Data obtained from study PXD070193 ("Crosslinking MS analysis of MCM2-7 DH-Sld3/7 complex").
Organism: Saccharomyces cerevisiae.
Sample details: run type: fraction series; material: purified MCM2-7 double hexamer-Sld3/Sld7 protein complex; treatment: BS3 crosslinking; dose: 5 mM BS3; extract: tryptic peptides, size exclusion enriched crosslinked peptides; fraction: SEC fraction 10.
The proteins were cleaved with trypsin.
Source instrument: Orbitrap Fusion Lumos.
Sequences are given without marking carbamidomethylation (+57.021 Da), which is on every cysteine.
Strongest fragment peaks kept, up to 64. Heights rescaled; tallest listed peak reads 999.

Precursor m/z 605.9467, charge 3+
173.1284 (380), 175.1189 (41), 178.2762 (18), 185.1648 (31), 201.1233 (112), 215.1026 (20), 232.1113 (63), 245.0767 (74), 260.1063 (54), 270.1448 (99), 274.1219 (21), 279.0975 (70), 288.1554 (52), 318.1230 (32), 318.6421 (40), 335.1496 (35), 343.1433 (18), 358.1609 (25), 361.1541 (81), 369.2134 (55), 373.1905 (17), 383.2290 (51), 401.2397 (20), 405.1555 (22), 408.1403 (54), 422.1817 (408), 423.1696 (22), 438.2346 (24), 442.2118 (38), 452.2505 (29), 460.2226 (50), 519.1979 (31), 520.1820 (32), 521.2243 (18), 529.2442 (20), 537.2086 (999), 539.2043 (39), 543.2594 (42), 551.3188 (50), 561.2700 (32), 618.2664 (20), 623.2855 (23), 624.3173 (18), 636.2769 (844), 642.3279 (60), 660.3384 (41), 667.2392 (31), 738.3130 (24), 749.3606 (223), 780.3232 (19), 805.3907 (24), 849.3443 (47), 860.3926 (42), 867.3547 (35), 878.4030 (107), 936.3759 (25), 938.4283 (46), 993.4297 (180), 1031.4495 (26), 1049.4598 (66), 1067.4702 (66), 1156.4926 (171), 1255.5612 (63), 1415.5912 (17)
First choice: SISLCVYDELVDSCR
Conf.: very high
Modified residues: only the fixed ones | Theoretical neutral mass: 1814.8179 Da | Precursor mass error: +0.2 ppm | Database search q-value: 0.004 | Peptide ends: one end was not made by the enzyme
Fragment ions: a2 173.1284; y1 175.1189; b2 201.1233; int VD 215.1026; int CV-CO 232.1113; int DE 245.0767; int CV 260.1063; b3-H2O 270.1448; int LC 274.1219; int YD 279.0975; b3 288.1554; y2-NH3 318.1230; y5++ 318.6421; y2 335.1496; int SLC-H2O 343.1433; int DEL 358.1609; int SLC 361.1541; int LCV 373.1905; b4-H2O 383.2290; b4 401.2397; y3-NH3 405.1555; int YDE 408.1403; y3 422.1817; int CVY 423.1696; int SLCV 460.2226; y4-H2O 519.1979; y4-NH3 520.1820; int YDEL 521.2243; y4 537.2086; b5-H2O 543.2594; b5 561.2700; y5-H2O 618.2664; y5 636.2769; b6-H2O 642.3279; b6 660.3384; y6 749.3606; b7-H2O 805.3907; y7-H2O 860.3926; y7 878.4030; b8 938.4283; y8 993.4297; b9-H2O 1049.4598; b9 1067.4702; y9 1156.4926; y10 1255.5612; y11 1415.5912